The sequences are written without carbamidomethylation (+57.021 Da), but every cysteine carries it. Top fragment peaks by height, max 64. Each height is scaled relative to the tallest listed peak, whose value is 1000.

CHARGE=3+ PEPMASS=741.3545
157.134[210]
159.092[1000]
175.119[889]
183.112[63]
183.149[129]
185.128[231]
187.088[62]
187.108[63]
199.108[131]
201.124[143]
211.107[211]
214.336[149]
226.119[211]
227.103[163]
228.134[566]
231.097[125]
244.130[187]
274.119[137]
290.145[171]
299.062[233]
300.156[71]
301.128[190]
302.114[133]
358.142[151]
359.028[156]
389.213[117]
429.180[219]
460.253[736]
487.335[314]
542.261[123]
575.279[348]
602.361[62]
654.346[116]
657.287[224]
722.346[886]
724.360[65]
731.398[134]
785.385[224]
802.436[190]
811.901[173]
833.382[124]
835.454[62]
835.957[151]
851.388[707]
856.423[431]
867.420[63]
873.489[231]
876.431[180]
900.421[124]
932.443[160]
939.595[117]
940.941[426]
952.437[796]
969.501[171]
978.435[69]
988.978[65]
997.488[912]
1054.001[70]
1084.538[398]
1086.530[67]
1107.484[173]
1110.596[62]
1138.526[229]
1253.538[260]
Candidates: {"LADKPEMAIDWTEFDAVDR": 0.99}
Calculated monoisotopic mass: 2221.0361 Da; Precursor error: +2.5 ppm; Explained intensity: 62%; Observed mass: 2221.042 Da; Order not fixed by the main ion series: L1-A2, K4-E6
Annotated peaks:
157.134[210] <a2>
159.092[1000] <W immonium>
175.119[889] <y1>
183.112[63] <?>
183.149[129] <?>
185.128[231] <b2>
187.088[62] <?>
187.108[63] <?>
199.108[131] <internal PE-CO>
201.124[143] <?>
211.107[211] <?>
214.336[149] <?>
226.119[211] <?>
227.103[163] <internal PE>
228.134[566] <?>
231.097[125] <internal TE>
244.130[187] <internal DK>
274.119[137] <internal DW-CO>
290.145[171] <y2>
299.062[233] <?>
300.156[71] <b3>
301.128[190] <?>
302.114[133] <internal DW>
358.142[151] <internal PEM>
359.028[156] <?>
389.213[117] <y3>
429.180[219] <internal PEMA>
460.253[736] <y4>
487.335[314] <?>
542.261[123] <internal PEMAI>
575.279[348] <y5>
602.361[62] <?>
654.346[116] <b6>
657.287[224] <internal PEMAID>
722.346[886] <y6>
724.360[65] <?>
731.398[134] <?>
785.385[224] <b7>
802.436[190] <?>
811.901[173] <?>
833.382[124] <y7-H2O>
835.454[62] <?>
835.957[151] <?>
851.388[707] <y7>
856.423[431] <b8>
867.420[63] <?>
873.489[231] <?>
876.431[180] <?>
900.421[124] <?>
932.443[160] <?>
939.595[117] <?>
940.941[426] <?>
952.437[796] <y8>
969.501[171] <b9>
978.435[69] <?>
988.978[65] <?>
997.488[912] <?>
1054.001[70] <?>
1084.538[398] <b10>
1086.530[67] <?>
1107.484[173] <?>
1110.596[62] <?>
1138.526[229] <y9>
1253.538[260] <y10>

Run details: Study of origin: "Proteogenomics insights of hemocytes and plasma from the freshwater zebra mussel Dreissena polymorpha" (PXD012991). Sample origin: Dreissena polymorpha. Digest: trypsin. Instrument of acquisition: Q Exactive.